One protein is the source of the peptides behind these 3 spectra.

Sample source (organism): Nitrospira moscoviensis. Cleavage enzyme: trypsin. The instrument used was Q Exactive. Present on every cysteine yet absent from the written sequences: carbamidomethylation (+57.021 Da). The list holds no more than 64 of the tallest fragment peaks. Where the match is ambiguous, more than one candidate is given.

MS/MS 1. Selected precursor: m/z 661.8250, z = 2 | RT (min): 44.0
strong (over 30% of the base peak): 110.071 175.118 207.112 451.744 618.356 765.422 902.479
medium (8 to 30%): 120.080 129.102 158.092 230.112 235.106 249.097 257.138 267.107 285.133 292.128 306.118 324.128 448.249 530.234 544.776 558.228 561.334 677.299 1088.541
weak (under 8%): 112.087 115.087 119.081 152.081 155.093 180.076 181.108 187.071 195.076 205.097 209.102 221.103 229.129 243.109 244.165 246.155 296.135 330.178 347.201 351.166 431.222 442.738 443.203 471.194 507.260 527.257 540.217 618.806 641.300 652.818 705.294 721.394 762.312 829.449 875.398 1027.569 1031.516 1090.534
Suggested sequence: SFGEHFGITTAR (prob. 0.99)
Fragment annotation: 110.071 (imm. H), 112.087 (imm. R-NH3), 120.080 (imm. F), 158.092 (y1-NH3), 175.118 (y1), 187.071 (int(GE)), 205.097 (int(FG)), 207.112 (a2), 229.129 (y2-NH3), 235.106 (b2), 246.155 (y2), 249.097 (int(EH-H2O)), 257.138 (int(HF-CO)), 267.107 (int(EH)), 285.133 (int(HF)), 292.128 (b3), 306.118 (int(GEH-H2O)), 324.128 (int(GEH)), 330.178 (y3-NH3), 347.201 (y3), 431.222 (y4-NH3), 442.738 (y8-H2O++), 448.249 (y4), 451.744 (y8++), 471.194 (int(FGEH)), 507.260 (y9-H2O++), 530.234 (a5), 540.217 (b5-H2O), 544.776 (y10++), 558.228 (b5), 561.334 (y5), 618.356 (y6), 652.818 (prec-H2O++), 677.299 (a6), 705.294 (b6), 762.312 (b7), 765.422 (y7), 875.398 (b8), 902.479 (y8), 1031.516 (y9), 1088.541 (y10)

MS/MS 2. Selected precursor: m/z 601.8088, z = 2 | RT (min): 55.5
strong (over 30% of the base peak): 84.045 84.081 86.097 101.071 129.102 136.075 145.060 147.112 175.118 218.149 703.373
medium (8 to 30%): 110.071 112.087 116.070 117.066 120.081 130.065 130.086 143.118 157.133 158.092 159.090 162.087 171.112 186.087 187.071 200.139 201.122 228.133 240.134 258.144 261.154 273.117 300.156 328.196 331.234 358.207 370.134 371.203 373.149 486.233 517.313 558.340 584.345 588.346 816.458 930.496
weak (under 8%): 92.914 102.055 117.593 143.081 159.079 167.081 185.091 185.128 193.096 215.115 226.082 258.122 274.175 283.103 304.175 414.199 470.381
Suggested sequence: SGQNLDAWLAK (prob. 0.99)
Fragment annotation: 84.045 (imm. Q-NH3), 84.081 (imm. K-NH3), 86.097 (imm. L/I), 101.071 (imm. Q), 117.066 (a2), 129.102 (y1-H2O), 130.086 (y1-NH3), 145.060 (b2), 147.112 (y1), 159.090 (imm. W), 200.139 (y2-H2O), 201.122 (y2-NH3), 218.149 (y2), 273.117 (b3), 300.156 (int(LDA)), 331.234 (y3), 370.134 (b4-NH3), 371.203 (int(AWL)), 373.149 (int(DAW)), 414.199 (int(NLDA)), 486.233 (int(LDAW)), 517.313 (y4), 588.346 (y5), 703.373 (y6), 816.458 (y7), 930.496 (y8)

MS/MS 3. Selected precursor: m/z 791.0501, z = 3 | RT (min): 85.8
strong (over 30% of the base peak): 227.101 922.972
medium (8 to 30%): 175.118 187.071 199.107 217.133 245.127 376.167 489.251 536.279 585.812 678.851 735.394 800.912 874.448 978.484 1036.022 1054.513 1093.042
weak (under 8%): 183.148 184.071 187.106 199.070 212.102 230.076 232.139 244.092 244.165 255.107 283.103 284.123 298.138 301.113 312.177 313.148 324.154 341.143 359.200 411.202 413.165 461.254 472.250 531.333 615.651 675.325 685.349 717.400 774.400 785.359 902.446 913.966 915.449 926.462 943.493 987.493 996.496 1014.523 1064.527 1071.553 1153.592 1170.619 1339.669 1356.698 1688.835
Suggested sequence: ADGGPEPFMIWVGAPEGESIRR (prob. 0.99)
Fragment annotation: 175.118 (y1), 187.071 (b2), 199.107 (int(PE-CO)), 212.102 (int(GGP)), 217.133 (int(PF-CO)), 227.101 (int(PE)), 230.076 (int(DGG)), 244.092 (b3), 245.127 (int(PF)), 283.103 (b4-H2O), 284.123 (int(GPE)), 298.138 (int(APE)), 301.113 (b4), 324.154 (int(PEP)), 341.143 (int(GGPE)), 359.200 (y6++), 376.167 (int(PFM)), 413.165 (int(PEGE)), 472.250 (y8++), 489.251 (int(PFMI)), 531.333 (y4), 536.279 (y10++), 585.812 (y11++), 675.325 (int(PFMIW)), 678.851 (y12++), 717.400 (y6), 735.394 (y13++), 774.400 (int(PFMIWV)), 800.912 (y14++), 874.448 (y15++), 913.966 (y16-H2O++), 922.972 (y16++), 926.462 (y8-NH3), 943.493 (y8), 978.484 (y17-H2O++), 987.493 (y17++), 1014.523 (y9), 1036.022 (y18++), 1054.513 (y10-NH3), 1064.527 (y19++), 1071.553 (y10), 1093.042 (y20++), 1153.592 (y11-NH3), 1170.619 (y11), 1339.669 (y12-NH3), 1356.698 (y12)

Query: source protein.
BFN domain-containing protein (NITMOv2_1763, A0A0K2GB60).

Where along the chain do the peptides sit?
ADGGPEPFMIWVGAPEGESIRR (36-57), SFGEHFGITTAR (75-86), SGQNLDAWLAK (141-151).

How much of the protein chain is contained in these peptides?
Together they cover 45 out of 162 residues (28%).